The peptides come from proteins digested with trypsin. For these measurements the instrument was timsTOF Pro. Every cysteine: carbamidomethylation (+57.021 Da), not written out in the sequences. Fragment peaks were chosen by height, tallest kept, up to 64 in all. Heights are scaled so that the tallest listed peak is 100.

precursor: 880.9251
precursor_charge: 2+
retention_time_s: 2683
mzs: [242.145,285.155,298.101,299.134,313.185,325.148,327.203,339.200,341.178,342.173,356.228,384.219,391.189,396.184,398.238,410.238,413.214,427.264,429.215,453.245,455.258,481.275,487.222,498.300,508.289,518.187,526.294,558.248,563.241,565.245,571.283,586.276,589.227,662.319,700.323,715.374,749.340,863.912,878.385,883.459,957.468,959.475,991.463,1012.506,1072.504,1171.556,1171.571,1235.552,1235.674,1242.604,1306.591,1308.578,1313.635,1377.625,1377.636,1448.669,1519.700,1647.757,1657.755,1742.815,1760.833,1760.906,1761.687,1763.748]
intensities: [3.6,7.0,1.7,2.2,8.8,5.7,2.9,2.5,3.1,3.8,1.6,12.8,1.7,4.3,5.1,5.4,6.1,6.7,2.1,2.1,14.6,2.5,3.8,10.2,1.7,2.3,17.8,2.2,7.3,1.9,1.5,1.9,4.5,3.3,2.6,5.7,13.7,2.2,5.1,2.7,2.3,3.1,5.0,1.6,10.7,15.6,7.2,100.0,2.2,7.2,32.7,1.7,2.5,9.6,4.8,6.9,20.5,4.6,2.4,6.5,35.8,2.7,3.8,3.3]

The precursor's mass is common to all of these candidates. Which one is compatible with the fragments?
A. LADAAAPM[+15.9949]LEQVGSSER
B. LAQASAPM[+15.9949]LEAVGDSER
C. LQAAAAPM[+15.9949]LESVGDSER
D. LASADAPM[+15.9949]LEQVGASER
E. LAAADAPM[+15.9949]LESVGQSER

Choice C (LQAAAAPM[+15.9949]LESVGDSER).

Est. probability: 0.99
Fragment assignments:
ion	m/z
b2+	242.145
internal AAAA	285.155
b3+	313.185
internal QAAA	342.173
a4+	356.228
b4+	384.219
y3+	391.189
a5+	427.264
internal APM[+15.9949]L	429.215
b5+	455.258
internal PM[+15.9949]LE	487.222
a6+	498.300
b6-H2O+	508.289
b6+	526.294
y5+	563.241
y6+	662.319
y7+	749.340
y8+	878.385
b9+	883.459
y9+	991.463
b10+	1012.506
y11-CH4SO+	1171.556
y11+	1235.552
y12+	1306.591
y13-CH4SO+	1313.635
y13+	1377.636
y14+	1448.669
y15+	1519.700
y16+	1647.757
precursor+	1760.833